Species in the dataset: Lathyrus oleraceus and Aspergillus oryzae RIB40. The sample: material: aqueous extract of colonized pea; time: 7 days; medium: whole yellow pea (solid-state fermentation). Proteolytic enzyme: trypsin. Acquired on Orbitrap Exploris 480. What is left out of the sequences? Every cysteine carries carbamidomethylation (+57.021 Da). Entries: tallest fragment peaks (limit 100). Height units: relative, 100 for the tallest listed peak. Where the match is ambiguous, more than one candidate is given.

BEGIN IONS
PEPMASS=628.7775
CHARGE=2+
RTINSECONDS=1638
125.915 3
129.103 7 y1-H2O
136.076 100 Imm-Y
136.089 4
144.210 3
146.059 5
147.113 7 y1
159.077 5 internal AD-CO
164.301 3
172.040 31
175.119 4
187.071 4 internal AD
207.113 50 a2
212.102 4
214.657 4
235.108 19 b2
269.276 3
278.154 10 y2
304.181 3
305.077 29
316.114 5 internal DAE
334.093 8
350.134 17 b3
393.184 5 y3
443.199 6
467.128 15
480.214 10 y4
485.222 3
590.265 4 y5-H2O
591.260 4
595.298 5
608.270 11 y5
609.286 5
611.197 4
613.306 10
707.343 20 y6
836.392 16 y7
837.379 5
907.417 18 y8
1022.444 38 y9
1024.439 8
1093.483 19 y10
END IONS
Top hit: YADAEVQSDMK
Match confidence: 99%
Modifications: none
Calculated monoisotopic mass: 1255.5391 Da
Precursor error: +1.1 ppm
Bonds covered: 10 of 10
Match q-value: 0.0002